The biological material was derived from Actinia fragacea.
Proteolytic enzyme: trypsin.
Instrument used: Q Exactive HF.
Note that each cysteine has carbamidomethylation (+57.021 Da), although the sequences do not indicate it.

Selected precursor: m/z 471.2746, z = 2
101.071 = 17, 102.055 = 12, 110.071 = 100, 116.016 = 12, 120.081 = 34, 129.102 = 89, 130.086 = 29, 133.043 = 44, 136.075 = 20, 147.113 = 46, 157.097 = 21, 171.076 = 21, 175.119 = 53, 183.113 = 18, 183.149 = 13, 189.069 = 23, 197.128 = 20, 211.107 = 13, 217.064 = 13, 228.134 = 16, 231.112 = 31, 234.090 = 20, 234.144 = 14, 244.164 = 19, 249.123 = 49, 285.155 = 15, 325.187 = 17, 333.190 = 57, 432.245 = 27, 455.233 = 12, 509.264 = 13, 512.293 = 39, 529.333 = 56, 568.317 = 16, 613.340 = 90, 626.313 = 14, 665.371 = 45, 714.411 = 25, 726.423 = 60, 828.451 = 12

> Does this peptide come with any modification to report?
No, nothing to report.

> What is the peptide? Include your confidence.
LNGQPVVSK [0.99]

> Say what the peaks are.
147.11,y(1)
234.14,y(2)
529.33,y(5)
714.41,y(7)
828.45,y(8)
228.13,b(2)
285.16,b(3)
129.10,y(1)-18
130.09,y(1)-17
211.11,b(2)-17
101.07,immonium Q

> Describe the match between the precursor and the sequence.
Calculated m/z: 471.2744; error: +0.5 ppm.

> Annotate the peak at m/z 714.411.
The ion y(7) accounts for m/z 714.411: the last 7 residues (GQPVVSK), charge 1+.

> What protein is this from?
Membrane-associated guanylate kinase, WW and PDZ domain-containing protein 3-like (LOC116295259, A0A6P8HTZ1, Actinia tenebrosa), residues 452 to 460.